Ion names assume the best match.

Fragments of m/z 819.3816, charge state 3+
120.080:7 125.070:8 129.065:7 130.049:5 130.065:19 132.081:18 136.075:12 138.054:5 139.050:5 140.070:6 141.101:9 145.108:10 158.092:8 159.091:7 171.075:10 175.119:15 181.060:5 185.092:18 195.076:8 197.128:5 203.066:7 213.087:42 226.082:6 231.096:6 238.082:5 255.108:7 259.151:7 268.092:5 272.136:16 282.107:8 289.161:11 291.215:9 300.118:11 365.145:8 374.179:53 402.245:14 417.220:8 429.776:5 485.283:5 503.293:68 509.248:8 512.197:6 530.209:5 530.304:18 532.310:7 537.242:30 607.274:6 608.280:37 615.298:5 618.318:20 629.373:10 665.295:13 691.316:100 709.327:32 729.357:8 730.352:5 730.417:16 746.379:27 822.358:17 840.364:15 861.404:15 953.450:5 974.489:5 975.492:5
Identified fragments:
immonium Y 136.075
cleaved tag 145.108
y1-NH3 158.092
y1 175.119
PD-CO internal 185.092
DS internal 203.066
PD internal 213.087
TE internal 231.096
b1 259.151
y2-NH3 272.136
PDS-H2O internal 282.107
y2 289.161
PDS internal 300.118
b2 374.179
y3 402.245
y4-H2O 485.283
y4 503.293
a3 509.248
PDSTE internal 530.209
b3 537.242
b4 608.280
y5 618.318
b5-H2O 691.316
b5 709.327
y6-NH3 729.357
y6 746.379
b6-H2O 822.358
b6 840.364
y7 861.404
b7 953.450
y8 974.489
y8 isotope 975.492
Peptide: (itraq4)-NDYATMLPDSTEIDQDTINR, very strong, 99%
Mods: an iTRAQ 4-plex tag on the N-terminus
Elemental formula: C99[13C]3H162N27[15N]O40S
Precursor mass error: -2.6 ppm
Explained intensity: 71%
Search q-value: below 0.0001

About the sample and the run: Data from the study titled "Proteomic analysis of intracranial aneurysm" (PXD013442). Source organism: Homo sapiens. The sample: material: brain vessel tissue; groups in itraq mix: control and three intracranial aneurysm subgroups (pooled). The proteins underwent trypsin digestion. MS/MS on LTQ Orbitrap, fragmentation by HCD.